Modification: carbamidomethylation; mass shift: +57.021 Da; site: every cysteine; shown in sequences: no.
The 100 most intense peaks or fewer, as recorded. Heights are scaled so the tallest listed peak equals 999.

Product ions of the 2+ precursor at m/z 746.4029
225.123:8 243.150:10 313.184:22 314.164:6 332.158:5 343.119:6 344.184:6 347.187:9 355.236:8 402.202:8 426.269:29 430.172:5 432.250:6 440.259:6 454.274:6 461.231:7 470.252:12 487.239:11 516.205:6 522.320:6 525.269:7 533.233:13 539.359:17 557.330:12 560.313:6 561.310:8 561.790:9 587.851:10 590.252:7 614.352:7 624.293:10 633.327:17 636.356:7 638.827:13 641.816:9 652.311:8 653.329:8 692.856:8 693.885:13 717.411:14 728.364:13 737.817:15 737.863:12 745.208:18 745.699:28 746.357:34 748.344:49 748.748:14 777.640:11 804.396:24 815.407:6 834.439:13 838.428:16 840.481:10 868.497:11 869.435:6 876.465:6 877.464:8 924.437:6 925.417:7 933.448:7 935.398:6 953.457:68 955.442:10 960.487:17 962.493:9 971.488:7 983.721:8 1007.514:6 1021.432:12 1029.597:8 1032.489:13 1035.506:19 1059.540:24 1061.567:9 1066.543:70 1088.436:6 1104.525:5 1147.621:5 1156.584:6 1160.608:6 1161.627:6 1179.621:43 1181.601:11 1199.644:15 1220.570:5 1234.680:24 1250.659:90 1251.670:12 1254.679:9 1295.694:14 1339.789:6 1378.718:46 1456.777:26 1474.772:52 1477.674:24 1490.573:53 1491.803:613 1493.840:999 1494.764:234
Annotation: 347.19 -> y3 +AEK, 461.23 -> y4 +N, 624.29 -> y5 +Y, 838.43 -> y6 +K[hydroxyisobutyryl], 953.46 -> y7 +D, 1066.54 -> y8 +L, 1179.62 -> y9 +L, 1250.66 -> y10 +A, 1378.72 -> y11 +Q, 313.18 -> b3 +IQA, 426.27 -> b4 +L, 539.36 -> b5 +L, 868.50 -> b7 +DK[hydroxyisobutyryl], 525.27 -> y8-17^2, 1161.63 -> y9-18, 225.12 -> b2-17, 522.32 -> b5-17, 1199.64 -> b10-17, 1491.80 -> precursor, 1251.67 -> y10 iso1
Candidate sequences:
#1 IQALLDK[hydroxyisobutyryl]YNAEK | 0.90
Mods: hydroxyisobutyrylation on K7; Molecular formula: C67H110N16O22; Calculated monoisotopic mass: 1490.7981 Da; Precursor error: -4.6 ppm; Explained intensity: 34%; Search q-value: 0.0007; Source protein: Catalase (Cat, P24270); Precursor neutral mass: 1490.791 Da; Order taken from the database: A10-K12

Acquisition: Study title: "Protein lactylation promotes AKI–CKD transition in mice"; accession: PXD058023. organism=Mus musculus. Sample conditions: material: kidney. Digest: trypsin. MS instrument: timsTOF Pro. Peaks come from MaxQuant's processed lists, in which most multiply charged fragments are given as 1+.